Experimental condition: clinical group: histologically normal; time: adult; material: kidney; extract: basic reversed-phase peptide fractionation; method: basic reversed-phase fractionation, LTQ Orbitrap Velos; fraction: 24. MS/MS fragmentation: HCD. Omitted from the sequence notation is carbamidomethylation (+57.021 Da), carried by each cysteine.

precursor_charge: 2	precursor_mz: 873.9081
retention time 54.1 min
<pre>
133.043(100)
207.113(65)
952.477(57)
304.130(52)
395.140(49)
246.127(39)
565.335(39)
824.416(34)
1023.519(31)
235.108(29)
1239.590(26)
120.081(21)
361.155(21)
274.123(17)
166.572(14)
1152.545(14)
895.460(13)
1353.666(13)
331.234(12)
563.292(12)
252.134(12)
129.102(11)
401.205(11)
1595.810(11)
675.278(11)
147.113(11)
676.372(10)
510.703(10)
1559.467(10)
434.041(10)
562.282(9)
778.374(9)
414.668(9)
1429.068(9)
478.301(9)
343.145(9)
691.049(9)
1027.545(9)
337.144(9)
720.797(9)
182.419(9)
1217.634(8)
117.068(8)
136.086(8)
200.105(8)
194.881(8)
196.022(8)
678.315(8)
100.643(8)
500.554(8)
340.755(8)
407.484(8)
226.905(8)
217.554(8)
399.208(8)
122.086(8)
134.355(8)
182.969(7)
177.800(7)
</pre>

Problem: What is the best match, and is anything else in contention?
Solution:
* SFCLSEAGAGSDSFALK (prob. 99%)

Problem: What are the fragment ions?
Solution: 120.081 [F immonium], 129.102 [y1-H2O], 133.043 [C(cam) immonium], 147.113 [y1], 200.105 [int AGA], 207.113 [a2], 235.108 [b2], 246.127 [int CL-CO], 274.123 [int CL], 331.234 [y3], 343.145 [int CLS-H2O], 361.155 [int CLS], 395.140 [b3], 401.205 [int LSEA], 478.301 [y4], 565.335 [y5], 824.416 [y8], 895.460 [y9], 952.477 [y10], 1023.519 [y11], 1152.545 [y12], 1239.590 [y13]

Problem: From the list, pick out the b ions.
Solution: b2 and b3.

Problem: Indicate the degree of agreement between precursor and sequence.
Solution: Since the calculated m/z is 873.9038, the error works out to +4.9 ppm.